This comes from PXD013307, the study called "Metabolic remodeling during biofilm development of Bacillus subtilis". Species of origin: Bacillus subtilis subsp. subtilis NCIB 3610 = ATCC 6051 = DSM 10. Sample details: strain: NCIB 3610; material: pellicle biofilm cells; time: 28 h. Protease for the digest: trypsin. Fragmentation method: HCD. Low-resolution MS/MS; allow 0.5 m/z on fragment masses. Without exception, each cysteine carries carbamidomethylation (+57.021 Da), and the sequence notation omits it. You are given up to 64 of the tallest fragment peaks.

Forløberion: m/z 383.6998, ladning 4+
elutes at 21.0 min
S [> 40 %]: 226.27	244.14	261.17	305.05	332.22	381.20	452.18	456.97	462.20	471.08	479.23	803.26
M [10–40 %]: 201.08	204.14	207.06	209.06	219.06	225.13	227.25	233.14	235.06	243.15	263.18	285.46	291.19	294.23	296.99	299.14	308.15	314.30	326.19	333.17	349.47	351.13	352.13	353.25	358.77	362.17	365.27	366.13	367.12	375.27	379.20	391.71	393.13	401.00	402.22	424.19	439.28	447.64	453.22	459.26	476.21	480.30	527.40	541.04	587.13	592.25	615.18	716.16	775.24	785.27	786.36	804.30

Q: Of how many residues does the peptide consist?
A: It contains 13 residues.

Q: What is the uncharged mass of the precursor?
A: Applying (m/z − 1.00728) × 4 yields 1530.770 Da.

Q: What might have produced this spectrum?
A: RSHAYTSHLFANK
Estimated confidence: 0.99

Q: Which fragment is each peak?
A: {"261.17": "y(2)", "332.22": "y(3)", "479.23": "y(4)", "592.25": "y(5)", "365.27": "y(6)++", "541.04": "y(9)++", "244.14": "b(2)", "381.20": "b(3)", "452.18": "b(4)", "358.77": "b(6)++", "803.26": "b(7)", "402.22": "b(7)++", "471.08": "b(8)++", "527.40": "b(9)++", "243.15": "y(2)-H2O", "459.26": "y(8)++ or y(12)+++", "480.30": "y(4) iso1", "804.30": "b(7) iso1"}

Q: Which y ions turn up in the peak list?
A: y2, y3, y4, y5, y6 and y9.

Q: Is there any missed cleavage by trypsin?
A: missed=1; after R1.

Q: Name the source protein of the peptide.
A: Large ribosomal subunit protein bL35 (rpmI, P55874), residues 24 to 36.